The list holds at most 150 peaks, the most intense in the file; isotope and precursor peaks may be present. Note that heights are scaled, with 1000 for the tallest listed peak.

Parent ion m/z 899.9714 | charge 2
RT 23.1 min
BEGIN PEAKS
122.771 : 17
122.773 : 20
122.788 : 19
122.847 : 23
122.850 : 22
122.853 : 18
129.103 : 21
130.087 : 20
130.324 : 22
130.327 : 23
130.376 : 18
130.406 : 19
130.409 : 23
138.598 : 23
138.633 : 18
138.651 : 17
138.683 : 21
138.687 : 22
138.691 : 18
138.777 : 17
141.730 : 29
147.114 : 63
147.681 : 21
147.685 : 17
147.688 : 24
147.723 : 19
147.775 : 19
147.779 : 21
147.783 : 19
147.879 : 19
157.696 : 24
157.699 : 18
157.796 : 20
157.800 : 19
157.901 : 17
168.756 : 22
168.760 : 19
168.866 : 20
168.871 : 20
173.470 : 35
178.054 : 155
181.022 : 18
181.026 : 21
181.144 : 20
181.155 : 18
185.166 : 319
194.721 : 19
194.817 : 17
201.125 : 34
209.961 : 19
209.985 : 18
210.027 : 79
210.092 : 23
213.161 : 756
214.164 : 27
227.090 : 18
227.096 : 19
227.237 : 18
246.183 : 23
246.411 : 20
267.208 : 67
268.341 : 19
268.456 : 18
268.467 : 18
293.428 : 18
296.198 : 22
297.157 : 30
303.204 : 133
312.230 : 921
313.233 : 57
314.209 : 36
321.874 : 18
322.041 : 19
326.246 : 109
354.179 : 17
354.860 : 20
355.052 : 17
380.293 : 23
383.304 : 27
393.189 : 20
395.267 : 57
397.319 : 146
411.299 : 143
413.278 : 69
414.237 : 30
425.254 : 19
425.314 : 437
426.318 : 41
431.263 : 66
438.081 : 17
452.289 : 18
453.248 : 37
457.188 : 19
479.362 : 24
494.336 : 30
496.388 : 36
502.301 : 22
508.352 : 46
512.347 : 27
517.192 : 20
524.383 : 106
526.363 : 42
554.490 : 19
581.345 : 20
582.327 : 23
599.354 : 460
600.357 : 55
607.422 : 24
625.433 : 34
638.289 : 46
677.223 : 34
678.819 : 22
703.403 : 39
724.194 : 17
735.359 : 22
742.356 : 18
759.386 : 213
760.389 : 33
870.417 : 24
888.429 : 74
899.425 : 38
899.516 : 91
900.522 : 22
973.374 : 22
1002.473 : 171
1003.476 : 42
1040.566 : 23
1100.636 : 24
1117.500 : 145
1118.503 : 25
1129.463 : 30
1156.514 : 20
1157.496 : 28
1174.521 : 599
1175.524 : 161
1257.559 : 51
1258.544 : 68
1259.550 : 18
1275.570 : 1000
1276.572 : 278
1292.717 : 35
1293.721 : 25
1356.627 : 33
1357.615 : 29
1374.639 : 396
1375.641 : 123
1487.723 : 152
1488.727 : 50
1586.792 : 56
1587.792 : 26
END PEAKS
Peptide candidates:
#1 VIVLVTGDNEC[Carbamidomethyl]PAQGVK (99%)
Theoretical neutral mass: 1797.9295 Da; Intensity explained: 77%; Bond coverage: 15 of 16; Source protein: S-layer protein (KsCSTR_09970, A0A6G7GLF5); Protein positions: 1485-1501; Observed mass: 1797.928 Da; Cleavage: one end was not made by the enzyme
What each peak is:
129.103  y1-H2O
130.087  y1-NH3
147.114  y1
185.166  a2
201.125  int VT
213.161  b2
214.164  b2 isotope
246.183  y2
296.198  int LVT-H2O
297.157  int PAQ
303.204  y3
312.230  b3
313.233  b3 isotope
314.209  int LVT
326.246  int IVL
354.179  int PAQG
397.319  a4
413.278  int VLVT
414.237  y4-NH3
425.314  b4
426.318  b4 isotope
431.263  y4
453.248  int PAQGV
457.188  int C[Carbamidomethyl]PAQ
496.388  a5
502.301  y5
524.383  b5
582.327  y6-NH3
599.354  y6
600.357  y6 isotope
607.422  b6-H2O
625.433  b6
638.289  y12²⁺
678.819  y13-H2O²⁺
735.359  y14-H2O²⁺
742.356  y7-NH3
759.386  y7
760.389  y7 isotope
870.417  y8-H2O
888.429  y8
1002.473  y9
1003.476  y9 isotope
1040.566  b10
1117.500  y10
1118.503  y10 isotope
1156.514  y11-H2O
1157.496  y11-NH3
1174.521  y11
1175.524  y11 isotope
1257.559  y12-H2O
1258.544  y12-NH3
1259.550  y12-NH3 isotope
1275.570  y12
1276.572  y12 isotope
1356.627  y13-H2O
1374.639  y13
1375.641  y13 isotope
1487.723  y14
1488.727  y14 isotope
1586.792  y15
1587.792  y15 isotope

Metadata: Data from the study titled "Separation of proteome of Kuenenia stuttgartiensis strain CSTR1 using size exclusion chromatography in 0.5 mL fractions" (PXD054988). The origin of the sample is Candidatus Kuenenia stuttgartensis. Recorded for this sample: run type: fraction series; strain: CSTR1; material: cell extract; extract: size exclusion fraction F4 (0.5 mL); fraction: F4. The proteins were cleaved with trypsin. Acquisition: HCD on Orbitrap Fusion.